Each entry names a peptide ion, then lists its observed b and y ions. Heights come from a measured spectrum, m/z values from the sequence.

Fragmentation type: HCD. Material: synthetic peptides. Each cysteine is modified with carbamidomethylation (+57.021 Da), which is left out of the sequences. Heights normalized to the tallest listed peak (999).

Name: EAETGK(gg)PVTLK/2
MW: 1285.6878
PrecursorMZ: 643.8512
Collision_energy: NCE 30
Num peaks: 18
147.11 170 y1
201.09 240 b2
260.20 120 y2
330.13 100 b3
361.24 250 y3
400.26 40 y6++
428.77 60 y7++
431.18 40 b4
460.31 30 y4
479.29 190 y8++
543.81 70 y9++
557.37 999 y5
579.33 40 y10++
730.34 80 b6
799.50 130 y6
856.53 509 y7
957.57 470 y8
1086.62 150 y9

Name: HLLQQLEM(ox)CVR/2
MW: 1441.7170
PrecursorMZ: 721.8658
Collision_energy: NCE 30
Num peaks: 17
175.12 90 y1
251.15 999 b2
274.19 20 y2
364.23 160 b3
434.22 60 y3
492.29 90 b4
540.25 10 y8++
581.25 60 y4
620.35 90 b5
653.34 40 y10++
710.30 110 y5
733.44 60 b6
823.38 100 y6
951.44 180 y7
1079.50 280 y8
1192.58 579 y9
1305.67 100 y10

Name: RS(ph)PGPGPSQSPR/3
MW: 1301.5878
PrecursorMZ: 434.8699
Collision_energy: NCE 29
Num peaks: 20
175.12 60 y1
239.59 40 b4++
244.13 20 y4++
272.17 100 y2
288.12 10 b5++
316.63 20 b6++
324.11 230 b2
336.18 460 y6++
359.20 270 y3
364.69 10 y7++
413.21 130 y8++
421.16 10 b3
478.18 999 b4
487.26 440 y4
490.25 10 y10++
574.29 729 y5
632.26 659 b6
671.35 569 y6
728.37 420 y7
825.42 40 y8

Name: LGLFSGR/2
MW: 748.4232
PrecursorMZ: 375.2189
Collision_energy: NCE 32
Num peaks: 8
171.11 150 b2
175.12 100 y1
232.14 40 y2
284.20 20 b3
319.17 330 y3
466.24 689 y4
579.32 260 y5
636.35 999 y6

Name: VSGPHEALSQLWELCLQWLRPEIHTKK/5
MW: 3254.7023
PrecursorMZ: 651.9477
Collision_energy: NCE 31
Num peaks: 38
147.11 64 y1
187.11 85 b2
275.21 106 y2
313.70 21 y5++
339.66 21 b7++
376.26 106 y3
396.21 106 b8++
439.72 106 b9++
478.24 21 b5
503.75 234 b10++
504.80 149 y8++
513.31 85 y4
516.97 21 y12+++
560.29 191 b11++
561.34 191 y9++
570.32 159 y13+++
607.28 117 b6
608.01 159 y14+++
626.40 42 y5
651.02 21 y15+++
653.33 170 b12++
654.38 627 y10++
678.32 255 b7
713.05 106 y16+++
717.85 96 b13++
718.41 691 y11++
774.40 53 b14++
774.95 691 y12++
791.40 489 b8
852.49 170 y7
854.97 999 y13++
877.44 53 b22+++
878.44 202 b9
911.51 935 y14++
976.03 701 y15++
1006.50 574 b10
1069.07 138 y16++
1119.58 383 b11

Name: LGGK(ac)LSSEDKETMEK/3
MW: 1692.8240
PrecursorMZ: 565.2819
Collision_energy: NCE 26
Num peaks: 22
147.11 30 y1
171.11 60 b2
228.13 40 b3
276.16 10 y2
383.19 10 y6++
398.24 60 b4
440.71 30 y7++
508.24 20 y4
511.32 20 b5
548.74 30 y9++
592.26 120 y10++
637.29 20 y5
648.80 190 y11++
733.86 50 y12++
762.37 360 y13++
765.38 20 y6
790.88 999 y14++
880.41 10 y7
929.46 10 b9
1096.48 20 y9
1183.51 50 y10
1296.60 20 y11

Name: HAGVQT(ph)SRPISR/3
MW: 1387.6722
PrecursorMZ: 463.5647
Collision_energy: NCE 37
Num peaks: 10
175.12 559 y1
209.10 999 b2
236.65 100 y4++
262.15 150 y2
266.12 80 b3
314.70 70 y5++
358.21 519 y6++
365.19 130 b4
375.24 70 y3
472.29 849 y4

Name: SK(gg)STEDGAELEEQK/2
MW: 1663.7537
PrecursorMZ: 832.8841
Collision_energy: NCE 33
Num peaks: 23
147.11 80 y1
275.17 150 y2
330.18 410 b2
404.21 140 y3
417.21 250 b3
518.26 20 b4
533.26 290 y4
646.34 230 y5
762.33 70 b6
775.38 170 y6
789.37 70 y13++
819.35 30 b7
846.42 70 y7
890.39 60 b8
903.44 450 y8
1018.47 350 y9
1019.43 160 b9
1132.51 40 b10
1147.51 220 y10
1248.56 360 y11
1261.55 40 b11
1335.59 999 y12
1390.60 30 b12

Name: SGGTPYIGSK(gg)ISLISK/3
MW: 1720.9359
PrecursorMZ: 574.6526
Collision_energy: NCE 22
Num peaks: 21
145.06 90 b2
147.11 10 y1
202.08 50 b3
234.14 40 y2
303.13 180 b4
347.23 10 y3
451.79 10 y7++
460.31 10 y4
495.30 20 y8++
523.81 90 y9++
547.34 60 y5
580.36 30 y10++
660.43 70 y6
661.89 20 y11++
676.33 30 b7
710.41 999 y12++
760.94 70 y13++
789.45 270 y14++
817.96 130 y15++
1046.62 50 y9
1159.70 10 y10

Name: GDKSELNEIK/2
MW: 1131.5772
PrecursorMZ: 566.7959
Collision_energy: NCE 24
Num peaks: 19
147.11 270 y1
260.20 480 y2
301.15 100 b3
388.18 100 b4
389.24 20 y3
437.20 60 b8++
480.77 919 y8++
493.74 10 b9++
503.28 120 y4
517.23 100 b5
538.29 90 y9++
616.37 180 y5
630.31 90 b6
744.35 30 b7
745.41 250 y6
832.44 999 y7
873.39 400 b8
960.54 30 y8
986.48 200 b9

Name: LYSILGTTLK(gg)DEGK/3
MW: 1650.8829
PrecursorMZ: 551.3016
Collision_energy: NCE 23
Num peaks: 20
147.11 60 y1
204.13 30 y2
277.15 230 b2
333.18 40 y3
364.19 50 b3
402.22 30 y6++
448.20 70 y4
452.74 50 y7++
477.27 20 b4
531.77 120 y9++
588.32 280 y10++
644.86 100 y11++
688.38 999 y12++
690.34 130 y5
769.91 320 y13++
803.43 70 y6
904.47 60 y7
1005.52 20 y8
1062.54 110 y9
1175.63 40 y10